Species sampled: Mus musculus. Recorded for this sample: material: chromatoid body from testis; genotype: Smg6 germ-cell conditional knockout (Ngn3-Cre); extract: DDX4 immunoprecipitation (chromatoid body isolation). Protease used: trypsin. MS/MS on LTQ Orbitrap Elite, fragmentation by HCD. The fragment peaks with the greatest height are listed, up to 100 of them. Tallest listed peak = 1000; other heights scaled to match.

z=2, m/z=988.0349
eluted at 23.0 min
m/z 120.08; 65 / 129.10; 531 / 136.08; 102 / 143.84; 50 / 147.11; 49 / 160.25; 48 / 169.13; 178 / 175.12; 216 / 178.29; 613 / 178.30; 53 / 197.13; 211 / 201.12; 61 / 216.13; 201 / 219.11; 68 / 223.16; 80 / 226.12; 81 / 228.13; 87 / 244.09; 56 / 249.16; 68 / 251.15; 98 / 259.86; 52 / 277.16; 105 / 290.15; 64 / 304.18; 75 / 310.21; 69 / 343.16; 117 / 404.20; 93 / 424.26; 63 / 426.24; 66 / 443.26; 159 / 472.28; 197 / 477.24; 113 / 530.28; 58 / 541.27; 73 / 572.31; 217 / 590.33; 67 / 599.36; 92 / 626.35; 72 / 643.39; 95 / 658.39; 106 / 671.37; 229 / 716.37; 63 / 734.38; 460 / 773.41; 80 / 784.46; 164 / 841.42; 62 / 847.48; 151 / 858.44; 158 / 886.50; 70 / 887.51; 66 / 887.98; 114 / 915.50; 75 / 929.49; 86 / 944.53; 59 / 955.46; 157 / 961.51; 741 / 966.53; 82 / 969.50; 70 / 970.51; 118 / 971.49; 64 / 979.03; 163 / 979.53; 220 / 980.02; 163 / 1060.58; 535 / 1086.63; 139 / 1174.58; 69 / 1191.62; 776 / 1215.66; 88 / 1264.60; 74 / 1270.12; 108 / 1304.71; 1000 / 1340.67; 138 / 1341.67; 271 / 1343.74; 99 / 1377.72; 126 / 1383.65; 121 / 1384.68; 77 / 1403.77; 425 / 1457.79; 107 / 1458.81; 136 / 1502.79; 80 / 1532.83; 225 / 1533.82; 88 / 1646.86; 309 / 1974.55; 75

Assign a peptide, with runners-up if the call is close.
LSKNEVLMVNIGSLSTGGR
How sure: very strong, 99%

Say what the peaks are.
175.12: y1, 477.24: y5, 590.33: y6, 734.38: y8, 847.48: y9, 961.51: y10, 1060.58: y11, 1191.62: y12, 1304.71: y13, 1403.77: y14, 1532.83: y15, 1646.86: y16, 887.98: y17²⁺, 201.12: b2, 443.26: b4, 572.31: b5, 671.37: b6, 784.46: b7, 915.50: b8, 716.37: y8-H2O, 1174.58: y12-NH3, 979.03: prec-H2O²⁺, 979.53: prec-NH3²⁺, 216.13: int. SK, 228.13: int. NI, 244.09: int. NE, 343.16: int. NEV
Likely co-fragmented peptide: FAANINKESIIDVEGVVR [z=2] - 219.11: b2, 290.15: b3, 404.20: b4, 658.39: y6, 773.41: y7, 886.50: y8, 1215.66: y11, 1457.79: y13